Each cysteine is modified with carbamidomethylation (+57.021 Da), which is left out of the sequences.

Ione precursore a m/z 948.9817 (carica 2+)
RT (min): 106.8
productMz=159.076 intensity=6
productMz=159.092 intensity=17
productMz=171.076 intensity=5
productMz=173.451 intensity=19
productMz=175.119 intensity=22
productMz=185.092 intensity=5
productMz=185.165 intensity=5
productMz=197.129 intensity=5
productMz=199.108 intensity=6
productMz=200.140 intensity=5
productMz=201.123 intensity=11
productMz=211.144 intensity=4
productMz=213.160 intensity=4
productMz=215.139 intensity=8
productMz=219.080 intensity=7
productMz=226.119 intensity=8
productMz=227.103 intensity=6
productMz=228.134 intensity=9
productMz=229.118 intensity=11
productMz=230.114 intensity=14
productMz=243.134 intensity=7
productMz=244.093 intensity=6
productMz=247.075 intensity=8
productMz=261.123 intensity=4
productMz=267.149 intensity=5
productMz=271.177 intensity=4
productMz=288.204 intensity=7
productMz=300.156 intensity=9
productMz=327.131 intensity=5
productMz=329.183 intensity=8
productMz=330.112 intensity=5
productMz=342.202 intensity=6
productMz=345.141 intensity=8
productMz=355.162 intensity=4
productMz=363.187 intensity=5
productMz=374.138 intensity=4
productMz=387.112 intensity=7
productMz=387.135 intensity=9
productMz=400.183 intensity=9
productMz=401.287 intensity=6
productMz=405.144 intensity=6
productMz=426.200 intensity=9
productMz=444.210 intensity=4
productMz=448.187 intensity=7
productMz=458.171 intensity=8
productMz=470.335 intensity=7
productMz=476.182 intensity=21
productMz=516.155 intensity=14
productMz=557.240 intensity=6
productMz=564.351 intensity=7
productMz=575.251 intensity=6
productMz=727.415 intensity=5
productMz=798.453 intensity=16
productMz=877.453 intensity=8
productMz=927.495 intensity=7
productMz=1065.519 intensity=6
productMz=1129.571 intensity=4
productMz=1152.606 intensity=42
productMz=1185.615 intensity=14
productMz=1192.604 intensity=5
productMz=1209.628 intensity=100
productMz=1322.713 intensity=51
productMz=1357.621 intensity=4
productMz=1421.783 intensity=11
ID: DMTGAVLGPQEAYYIIR
Match confidence: 0.99
Modified residues: none | Theoretical neutral mass: 1895.9451 Da | Error: +2.0 ppm | Backbone bonds with an ion: 13 of 16 | From protein: L-methionine gamma-lyase (FN1419, Q8RDT4) | Protein positions: 239-255 | Protein's organism: Fusobacterium nucleatum
What each peak is:
| m/z | ion |
|---|---|
| 175.119 | y1 |
| 288.204 | y2 |
| 401.287 | y3 |
| 564.351 | y4 |
| 727.415 | y5 |
| 798.453 | y6 |
| 927.495 | y7 |
| 1152.606 | y9 |
| 1209.628 | y10 |
| 1322.713 | y11 |
| 1421.783 | y12 |
| 247.075 | b2 |
| 405.144 | b4 |
| 476.182 | b5 |
| 575.251 | b6 |
| 271.177 | y2-NH3 |
| 1192.604 | y10-NH3 |
| 330.112 | b3-H2O |
| 387.135 | b4-H2O |
| 458.171 | b5-H2O |
| 557.240 | b6-H2O |
| 219.080 | a2 |
| 448.187 | a5 |
| 159.076 | int TG |
| 185.165 | int VL-CO |
| 213.160 | int VL |
| 226.119 | int PQ |
| 228.134 | int GAV |
| 230.114 | int TGA |
| 329.183 | int TGAV |
| 355.162 | int PQE |
| 426.200 | int PQEA |

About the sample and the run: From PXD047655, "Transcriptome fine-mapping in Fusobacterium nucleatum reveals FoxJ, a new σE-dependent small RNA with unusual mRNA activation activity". organism=Fusobacterium nucleatum subsp. nucleatum ATCC 23726. Recorded for this sample: strain: ATCC 23726; material: cells; genome: NZ_CP028109.1. Digestion enzyme: trypsin. Acquired on Orbitrap Fusion with HCD.